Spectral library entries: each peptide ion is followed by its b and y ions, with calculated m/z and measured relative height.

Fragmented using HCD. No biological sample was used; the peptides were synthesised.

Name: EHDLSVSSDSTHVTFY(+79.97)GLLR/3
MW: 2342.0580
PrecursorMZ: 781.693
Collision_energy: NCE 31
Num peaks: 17
175.119 13 y1
267.109 48 b2
382.136 30 b3
495.220 9 b4
593.294 11 y9^2
687.334 11 y11^2
701.338 9 y5
788.364 11 y13^2
831.880 62 y14^2
848.407 13 y6
881.414 35 y15^2
924.930 74 y16^2
949.454 100 y7
981.472 42 y17^2
1038.985 70 y18^2
1048.523 38 y8
1185.582 12 y9

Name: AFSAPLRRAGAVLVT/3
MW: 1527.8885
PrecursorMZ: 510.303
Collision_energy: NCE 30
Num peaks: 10
120.066 22 y1
219.113 2 b2
219.134 3 y2
549.812 1 b11^2
576.864 1 y11^2
599.346 21 b12^2
612.383 1 y12^2
655.899 100 y13^2
705.422 36 b14^2
729.433 3 y14^2

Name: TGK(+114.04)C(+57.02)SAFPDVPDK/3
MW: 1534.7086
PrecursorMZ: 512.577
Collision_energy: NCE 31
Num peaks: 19
147.113 9 y1
159.076 5 b2
262.140 4 y2
335.674 58 y6^2
359.193 67 y3
360.161 4 b6^2
401.214 5 b3
409.208 8 y7^2
433.695 1 b7^2
458.261 25 y4
561.245 8 b4
573.288 15 y5
589.269 4 b10^2
648.277 3 b5
670.341 100 y6
719.314 30 b6
817.409 14 y7
866.383 12 b7
888.446 2 y8

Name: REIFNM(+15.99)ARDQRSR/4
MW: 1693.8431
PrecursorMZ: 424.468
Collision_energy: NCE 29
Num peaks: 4
273.659 100 y4^2
399.235 2 b3
409.223 1 y6^2
575.277 28 b9^2

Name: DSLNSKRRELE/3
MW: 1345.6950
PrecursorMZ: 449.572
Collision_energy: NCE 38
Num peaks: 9
148.060 8 y1
203.066 9 b2
261.145 2 y2
415.746 4 y6^2
459.262 18 y7^2
516.283 100 y8^2
546.288 5 y4
572.825 83 y9^2
616.341 35 y10^2

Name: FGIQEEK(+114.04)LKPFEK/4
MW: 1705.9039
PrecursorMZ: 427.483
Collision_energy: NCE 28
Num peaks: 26
147.113 22 y1
205.097 34 b2
260.642 20 y4^2
276.155 13 y2
318.181 20 b3
324.689 4 y5^2
335.203 11 y7^3
381.231 13 y6^2
396.552 5 b9^3
423.224 26 y3
446.240 17 b4
463.917 17 y10^3
501.612 27 y11^3
502.300 43 y7^2
520.277 100 y4
520.619 9 y12^3
520.940 6 b12^3
566.822 28 y8^2
575.282 10 b5
594.325 5 b9^2
631.343 75 y9^2
648.372 16 y5
695.372 90 y10^2
704.325 4 b6
751.914 9 y11^2
761.456 13 y6

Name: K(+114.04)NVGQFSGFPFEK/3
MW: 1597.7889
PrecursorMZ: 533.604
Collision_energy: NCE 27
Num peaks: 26
147.113 8 y1
257.143 5 b4^2
260.642 12 y4^2
276.155 6 y2
321.172 10 b5^2
334.176 7 y5^2
357.188 12 b2
394.706 6 b6^2
406.203 7 y7^2
423.224 5 y3
438.222 10 b7^2
456.257 20 b3
466.733 3 b8^2
479.737 7 y8^2
513.278 20 b4
520.277 100 y4
641.337 87 b5
667.345 20 y5
724.366 100 y6
788.405 24 b6
811.398 95 y7
875.437 3 b7
932.458 11 b8
958.467 38 y8
1079.527 2 b9
1143.547 1 y10

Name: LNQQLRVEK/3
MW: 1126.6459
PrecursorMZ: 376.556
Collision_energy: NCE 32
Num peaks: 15
147.113 100 y1
228.134 24 b2
266.166 13 y4^2
276.155 18 y2
322.708 19 y5^2
356.193 6 b3
375.224 18 y3
386.737 18 y6^2
450.767 10 y7^2
491.277 18 b8^2
507.788 35 y8^2
531.325 49 y4
644.409 83 y5
772.468 99 y6
900.526 9 y7

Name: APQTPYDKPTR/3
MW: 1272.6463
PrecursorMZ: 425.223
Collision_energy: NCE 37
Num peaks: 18
169.097 8 b2
175.119 23 y1
187.113 9 y3^2
251.161 3 y4^2
276.167 10 y2
297.156 2 b3
308.674 2 y5^2
373.219 100 y3
390.206 8 y6^2
398.203 2 b4
438.732 38 y7^2
489.256 7 y8^2
501.314 69 y4
553.285 1 y9^2
616.341 35 y5
779.405 22 y6
876.457 40 y7
977.505 4 y8

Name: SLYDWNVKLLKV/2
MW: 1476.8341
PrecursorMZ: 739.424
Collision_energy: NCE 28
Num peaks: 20
201.123 83 b2
246.181 71 y2
359.265 17 y3
364.187 15 b3
472.349 11 y4
479.214 24 b4
500.321 15 y8^2
557.835 13 y9^2
560.295 7 b9^2
600.444 22 y5
639.366 100 y10^2
695.908 9 y11^2
699.513 11 y6
813.556 30 y7
878.404 24 b7
999.635 44 y8
1114.662 72 y9
1119.583 38 b9
1232.667 73 b10
1277.725 69 y10

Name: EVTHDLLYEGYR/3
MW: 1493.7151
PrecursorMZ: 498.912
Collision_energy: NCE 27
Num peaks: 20
175.119 10 y1
229.118 2 b2
338.182 6 y2
344.158 21 y5^2
348.172 2 b6^2
395.204 79 y3
400.701 1 y6^2
404.714 1 b7^2
467.225 6 b4
524.246 94 y4
582.252 11 b5
633.809 9 y10^2
683.344 2 y11^2
687.310 100 y5
695.336 40 b6
800.394 8 y6
808.420 31 b7
913.478 1 y7
971.483 5 b8
1028.505 3 y8

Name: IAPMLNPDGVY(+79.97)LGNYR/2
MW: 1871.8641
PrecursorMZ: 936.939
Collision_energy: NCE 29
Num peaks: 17
185.128 3 b2
282.181 4 b3
413.222 10 b4
526.306 4 b5
617.269 5 y10^2
622.331 3 y5
640.349 11 b6
674.290 3 y11^2
730.832 3 y12^2
844.879 76 y14^2
865.360 11 y6
880.397 8 y15^2
1021.450 27 y8
1136.477 4 y9
1233.530 100 y10
1347.573 23 y11
1460.657 13 y12

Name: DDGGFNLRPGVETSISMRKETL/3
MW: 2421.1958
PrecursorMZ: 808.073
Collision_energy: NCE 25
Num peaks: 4
774.409 50 y14^2
864.461 100 y7
966.023 100 y17^2
1096.578 50 y20^2